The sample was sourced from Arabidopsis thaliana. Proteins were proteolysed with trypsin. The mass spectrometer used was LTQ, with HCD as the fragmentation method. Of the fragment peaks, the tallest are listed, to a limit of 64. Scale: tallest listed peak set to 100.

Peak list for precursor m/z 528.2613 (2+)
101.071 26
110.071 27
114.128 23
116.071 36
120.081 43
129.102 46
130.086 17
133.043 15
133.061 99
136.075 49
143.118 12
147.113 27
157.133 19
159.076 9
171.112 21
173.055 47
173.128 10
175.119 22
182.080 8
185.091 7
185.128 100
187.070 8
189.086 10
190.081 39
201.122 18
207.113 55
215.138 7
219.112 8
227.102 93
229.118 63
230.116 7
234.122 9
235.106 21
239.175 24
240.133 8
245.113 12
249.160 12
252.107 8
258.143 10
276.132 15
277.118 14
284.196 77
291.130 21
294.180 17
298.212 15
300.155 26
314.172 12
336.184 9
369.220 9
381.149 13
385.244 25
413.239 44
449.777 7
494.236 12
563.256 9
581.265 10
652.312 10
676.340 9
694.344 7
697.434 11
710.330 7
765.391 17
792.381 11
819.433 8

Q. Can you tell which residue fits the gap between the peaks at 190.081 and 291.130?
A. Here the gap is 101.049, a match for threonine (T) with its residue mass of 101.048.

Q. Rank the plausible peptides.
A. GGHELSLATGN, 99%

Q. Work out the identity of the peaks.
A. H immonium (110.071), y1 (133.061), y2-NH3 (173.055), y2 (190.081), b3 (252.107), y3 (291.130), b4 (381.149), int LSLA (385.244), b5 (494.236), b6-H2O (563.256), b6 (581.265), b7-H2O (676.340), b7 (694.344), b8 (765.391)